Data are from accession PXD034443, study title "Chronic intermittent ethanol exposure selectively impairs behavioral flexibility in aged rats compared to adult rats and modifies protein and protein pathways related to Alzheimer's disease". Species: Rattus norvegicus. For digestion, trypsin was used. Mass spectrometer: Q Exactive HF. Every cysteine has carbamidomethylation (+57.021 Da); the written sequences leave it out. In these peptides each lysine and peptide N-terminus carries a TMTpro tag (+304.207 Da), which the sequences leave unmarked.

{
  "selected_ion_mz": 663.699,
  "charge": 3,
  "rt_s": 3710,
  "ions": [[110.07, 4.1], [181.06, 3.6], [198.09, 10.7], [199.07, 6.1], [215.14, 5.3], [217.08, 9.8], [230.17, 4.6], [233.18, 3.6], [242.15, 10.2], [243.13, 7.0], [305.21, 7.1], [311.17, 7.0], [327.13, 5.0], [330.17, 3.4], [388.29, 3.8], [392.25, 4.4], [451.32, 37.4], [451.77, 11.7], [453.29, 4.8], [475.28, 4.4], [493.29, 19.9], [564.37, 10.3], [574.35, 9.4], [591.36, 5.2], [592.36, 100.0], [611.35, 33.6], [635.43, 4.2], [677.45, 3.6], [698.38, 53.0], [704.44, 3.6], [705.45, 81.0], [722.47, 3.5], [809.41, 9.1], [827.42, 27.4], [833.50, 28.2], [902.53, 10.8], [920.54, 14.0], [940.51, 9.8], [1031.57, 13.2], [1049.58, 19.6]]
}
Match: STVLQSELESCK
Confidence: 99%
Competing matches: none found
Molecular formula: C72[13C]14H147N17[15N]4O29S
Calculated monoisotopic mass: 1988.0745 Da
Intensity explained: 88%
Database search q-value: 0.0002
Precursor neutral mass: 1988.075 Da
Explained peaks: 199.07 int. SE-H2O | 215.14 int. EL-CO | 217.08 int. SE | 242.15 int. LQ | 243.13 int. EL | 305.21 cleaved tag | 330.17 int. SEL | 392.25 b1 | 451.32 y1 | 475.28 b2-H2O | 493.29 b2 | 564.37 a3 | 574.35 b3-H2O | 592.36 b3 | 611.35 y2 | 677.45 a4 | 698.38 y3 | 705.45 b4 | 809.41 y4-H2O | 827.42 y4 | 833.50 b5 | 902.53 b6-H2O | 920.54 b6 | 940.51 y5 | 1031.57 b7-H2O | 1049.58 b7